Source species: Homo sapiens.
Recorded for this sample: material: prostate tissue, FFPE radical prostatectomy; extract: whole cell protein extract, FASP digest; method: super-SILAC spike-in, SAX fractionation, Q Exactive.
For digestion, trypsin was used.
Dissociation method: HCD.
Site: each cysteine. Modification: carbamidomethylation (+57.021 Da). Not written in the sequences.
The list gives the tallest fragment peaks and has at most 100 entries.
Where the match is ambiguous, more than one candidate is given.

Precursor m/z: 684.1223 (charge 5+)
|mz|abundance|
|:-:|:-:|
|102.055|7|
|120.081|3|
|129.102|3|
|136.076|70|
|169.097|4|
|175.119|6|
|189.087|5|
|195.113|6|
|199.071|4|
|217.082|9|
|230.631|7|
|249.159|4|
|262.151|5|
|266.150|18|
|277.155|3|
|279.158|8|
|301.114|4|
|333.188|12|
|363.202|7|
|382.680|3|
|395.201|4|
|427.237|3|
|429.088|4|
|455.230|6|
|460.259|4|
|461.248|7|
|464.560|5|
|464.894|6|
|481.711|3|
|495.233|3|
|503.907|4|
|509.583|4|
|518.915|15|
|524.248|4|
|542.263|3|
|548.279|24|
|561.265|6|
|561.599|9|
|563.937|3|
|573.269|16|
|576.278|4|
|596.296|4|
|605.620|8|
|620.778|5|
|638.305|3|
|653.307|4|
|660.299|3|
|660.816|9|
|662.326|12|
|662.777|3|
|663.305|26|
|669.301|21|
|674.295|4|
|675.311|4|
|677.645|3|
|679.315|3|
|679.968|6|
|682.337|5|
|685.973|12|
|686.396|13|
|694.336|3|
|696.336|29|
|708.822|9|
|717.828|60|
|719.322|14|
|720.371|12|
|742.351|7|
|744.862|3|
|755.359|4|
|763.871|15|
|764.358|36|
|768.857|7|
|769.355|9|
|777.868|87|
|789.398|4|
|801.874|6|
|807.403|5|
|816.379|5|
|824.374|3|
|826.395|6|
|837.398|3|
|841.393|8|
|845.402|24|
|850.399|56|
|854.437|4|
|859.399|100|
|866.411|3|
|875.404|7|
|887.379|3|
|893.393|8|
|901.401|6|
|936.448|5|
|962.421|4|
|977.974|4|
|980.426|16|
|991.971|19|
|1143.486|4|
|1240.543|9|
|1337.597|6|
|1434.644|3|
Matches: {"RRPHKEEEEEAYYPPAPPPYSETDSQASR": "secure"}
Elemental formula: C148H218N42O52
Monoisotopic mass: 3415.5705 Da
Matched intensity: 73%
Bond coverage: 19 of 28
Organism: Homo sapiens
Neutral mass: 3415.575 Da
Order not shown by the fragments: R1-E9, P15-A16
What each peak is: 175.119 (y1); 262.151 (y2); 333.188 (y3); 461.248 (y4); 548.279 (y5); 663.305 (y6); 764.358 (y7); 382.680 (y7^2); 893.393 (y8); 980.426 (y9); 1143.486 (y10); 1240.543 (y11); 620.778 (y11^2); 1337.597 (y12); 669.301 (y12^2); 1434.644 (y13); 717.828 (y13^2); 801.874 (y15^2); 850.399 (y16^2); 596.296 (b9^2); 660.816 (b10^2); 696.336 (b11^2); 464.560 (b11^3); 777.868 (b12^2); 518.915 (b12^3); 859.399 (b13^2); 573.269 (b13^3); 605.620 (b14^3); 991.971 (b16^2); 962.421 (y9-18); 481.711 (y9-18^2); 660.299 (y12-18^2); 708.822 (y13-18^2); 841.393 (y16-18^2); 768.857 (b12-18^2); 769.355 (b12-17^2); 169.097 (internal-PA); 189.087 (internal-SE-28); 195.113 (internal-PP); 199.071 (internal-SE-18); 217.082 (internal-SE); 266.150 (internal-PPA); 363.202 (internal-PPAP); 395.201 (internal-HKE); 455.230 (internal-PPPY); 524.248 (internal-HKEE); 542.263 (internal-PPPYS); 102.055 (immonium E); 136.076 (immonium Y); 464.894 (b11^3 13C)